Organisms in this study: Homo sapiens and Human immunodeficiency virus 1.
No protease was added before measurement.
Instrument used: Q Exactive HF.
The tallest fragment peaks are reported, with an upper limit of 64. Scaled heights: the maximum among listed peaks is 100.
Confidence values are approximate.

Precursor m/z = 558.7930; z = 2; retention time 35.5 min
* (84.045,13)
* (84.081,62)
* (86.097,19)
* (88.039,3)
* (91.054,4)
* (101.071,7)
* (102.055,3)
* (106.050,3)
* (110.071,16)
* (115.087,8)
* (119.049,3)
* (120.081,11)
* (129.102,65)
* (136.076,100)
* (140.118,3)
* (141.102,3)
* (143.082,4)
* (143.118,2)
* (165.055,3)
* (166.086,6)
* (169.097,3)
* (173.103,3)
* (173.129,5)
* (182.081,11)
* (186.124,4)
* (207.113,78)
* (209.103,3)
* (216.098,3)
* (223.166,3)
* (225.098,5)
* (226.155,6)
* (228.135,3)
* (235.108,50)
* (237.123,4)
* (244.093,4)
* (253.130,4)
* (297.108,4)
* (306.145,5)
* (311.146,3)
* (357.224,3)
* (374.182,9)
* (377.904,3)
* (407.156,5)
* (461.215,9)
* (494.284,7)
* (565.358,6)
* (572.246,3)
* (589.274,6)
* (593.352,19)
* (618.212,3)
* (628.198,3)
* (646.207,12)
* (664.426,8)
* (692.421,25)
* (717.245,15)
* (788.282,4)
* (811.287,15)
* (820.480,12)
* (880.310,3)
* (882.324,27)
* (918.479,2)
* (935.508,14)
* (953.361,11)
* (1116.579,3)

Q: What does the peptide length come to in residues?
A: It contains 9 residues.

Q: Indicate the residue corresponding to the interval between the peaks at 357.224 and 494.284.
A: Peak-to-peak difference 137.060; matches histidine (H), residue mass 137.059.

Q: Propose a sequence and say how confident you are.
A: SIRHVVQDY (0.99)

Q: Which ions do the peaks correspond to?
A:
* 136.076 = imm Y
* 692.421 = b6
* 593.352 = b5
* 86.097 = imm L/I
* 110.071 = imm H
* 935.508 = b8
* 84.045 = imm Q-NH3
* 820.480 = b7
* 182.081 = y1
* 664.426 = a6
* 494.284 = b4
* 101.071 = imm Q
* 565.358 = a5
* 407.156 = y3-H2O
* 173.129 = a2
* 297.108 = y2
* 1116.579 = prec
* 88.039 = imm D
* 357.224 = b3
* 918.479 = b8-NH3